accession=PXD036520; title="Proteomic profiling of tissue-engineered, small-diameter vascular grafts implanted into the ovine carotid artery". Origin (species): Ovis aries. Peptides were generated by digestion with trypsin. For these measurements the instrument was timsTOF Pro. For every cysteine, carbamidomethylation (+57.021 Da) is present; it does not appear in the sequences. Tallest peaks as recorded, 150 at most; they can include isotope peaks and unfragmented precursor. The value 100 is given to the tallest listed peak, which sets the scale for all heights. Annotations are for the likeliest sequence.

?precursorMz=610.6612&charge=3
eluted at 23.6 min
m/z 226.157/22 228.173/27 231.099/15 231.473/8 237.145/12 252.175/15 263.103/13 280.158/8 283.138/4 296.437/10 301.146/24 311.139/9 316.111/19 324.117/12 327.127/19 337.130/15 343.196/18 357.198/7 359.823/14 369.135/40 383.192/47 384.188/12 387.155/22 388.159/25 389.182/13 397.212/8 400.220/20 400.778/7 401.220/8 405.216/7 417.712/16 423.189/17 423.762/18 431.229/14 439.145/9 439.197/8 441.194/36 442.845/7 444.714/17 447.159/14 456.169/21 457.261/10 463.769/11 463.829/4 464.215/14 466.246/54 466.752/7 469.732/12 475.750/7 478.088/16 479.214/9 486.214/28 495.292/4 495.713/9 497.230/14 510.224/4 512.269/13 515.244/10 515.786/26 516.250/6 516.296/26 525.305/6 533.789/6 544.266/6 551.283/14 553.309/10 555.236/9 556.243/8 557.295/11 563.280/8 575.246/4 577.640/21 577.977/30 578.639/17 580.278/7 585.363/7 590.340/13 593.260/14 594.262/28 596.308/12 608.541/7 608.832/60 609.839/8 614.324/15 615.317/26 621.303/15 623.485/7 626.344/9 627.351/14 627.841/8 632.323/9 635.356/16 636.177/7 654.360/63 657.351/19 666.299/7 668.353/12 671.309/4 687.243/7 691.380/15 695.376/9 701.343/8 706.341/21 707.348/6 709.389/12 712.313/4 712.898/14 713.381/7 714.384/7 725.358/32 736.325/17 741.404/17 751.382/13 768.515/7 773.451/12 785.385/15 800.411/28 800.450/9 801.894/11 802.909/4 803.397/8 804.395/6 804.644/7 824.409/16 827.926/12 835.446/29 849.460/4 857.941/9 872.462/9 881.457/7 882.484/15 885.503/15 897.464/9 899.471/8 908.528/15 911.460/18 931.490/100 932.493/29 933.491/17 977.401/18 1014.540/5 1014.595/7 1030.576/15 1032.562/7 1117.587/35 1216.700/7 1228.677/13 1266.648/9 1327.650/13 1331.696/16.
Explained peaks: 464.215 y4, 593.260 y5 +E, 706.341 y6 +I, 931.490 y8 +PK, 466.246 y8^2, 1030.576 y9 +V, 515.786 y9^2, 1117.587 y10 +S, 608.832 y11^2 +V, 1331.696 y12 +D, 801.894 y15^2 +GDV, 577.640 y16^3 +K, 228.173 b2 +VK, 400.220 b4 +GD, 614.324 b6 +VD, 713.381 b7 +V, 357.198 b7^2, 800.411 b8 +S, 899.471 b9 +V, 389.182 y3-18, 575.246 y5-18, 657.351 y12-18^2, 383.192 b4-17, 596.308 b6-18, 695.376 b7-18, 881.457 b9-18, 316.111 int(EGE), 525.305 int(PKIEG), 401.220 b4 13C, 466.752 y8^2 13C, 577.977 y16^3 13C, 707.348 y6 13C, 714.384 b7 13C, 932.493 y8 13C, 933.491 y8 13C2
Hits:
* VKGDVDVSVPKIEGEMK | confident
Modifications: none | Formula: C79H136N20O27S | Precursor mass error: +0.7 ppm | Bonds covered: 11 of 16 | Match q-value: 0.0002 | Residues whose order the peaks leave open: G3-D4, P10-K11, G14-K17